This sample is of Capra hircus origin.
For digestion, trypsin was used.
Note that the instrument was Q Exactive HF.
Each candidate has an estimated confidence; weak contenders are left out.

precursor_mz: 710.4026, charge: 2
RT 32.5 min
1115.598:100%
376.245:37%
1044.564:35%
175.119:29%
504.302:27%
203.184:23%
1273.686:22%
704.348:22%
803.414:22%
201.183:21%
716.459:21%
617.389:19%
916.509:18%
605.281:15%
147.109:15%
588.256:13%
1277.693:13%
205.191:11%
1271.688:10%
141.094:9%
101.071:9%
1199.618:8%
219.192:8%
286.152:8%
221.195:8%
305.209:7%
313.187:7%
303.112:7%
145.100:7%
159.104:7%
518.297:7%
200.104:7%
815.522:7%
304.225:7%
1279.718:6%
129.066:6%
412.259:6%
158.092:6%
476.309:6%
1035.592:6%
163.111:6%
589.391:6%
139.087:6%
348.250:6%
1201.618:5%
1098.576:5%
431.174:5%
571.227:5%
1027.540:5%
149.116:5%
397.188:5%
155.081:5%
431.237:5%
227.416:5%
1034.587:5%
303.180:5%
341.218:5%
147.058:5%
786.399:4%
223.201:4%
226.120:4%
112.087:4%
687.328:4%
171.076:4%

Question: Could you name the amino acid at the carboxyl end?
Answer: Arginine, R.

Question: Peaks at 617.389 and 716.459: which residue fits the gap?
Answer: Gap: 99.070 | Match: valine (V) | Residue mass: 99.068

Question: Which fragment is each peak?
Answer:
m/z 175.12: y1 +R
m/z 303.18: y2 +Q
m/z 431.24: y3 +Q
m/z 605.28: y4 +C[+71.0371]
m/z 704.35: y5 +V
m/z 803.41: y6 +V
m/z 916.51: y7 +L
m/z 1044.56: y8 +Q
m/z 376.25: b1 +[+304.2054]-A
m/z 504.30: b2 +Q
m/z 617.39: b3 +L
m/z 716.46: b4 +V
m/z 815.52: b5 +V
m/z 158.09: y1-17
m/z 286.15: y2-17
m/z 588.26: y4-17
m/z 687.33: y5-17
m/z 786.40: y6-17
m/z 1027.54: y8-17
m/z 348.25: a1
m/z 476.31: a2
m/z 589.39: a3
m/z 303.11: int C[+71.0371]Q
m/z 341.22: int QLV
m/z 101.07: imm. Q
m/z 112.09: imm. R-17
m/z 305.21: cleaved tag

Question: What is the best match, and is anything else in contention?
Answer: [+304.2054]-AQLVVC[+71.0371]QQR, probable, 90%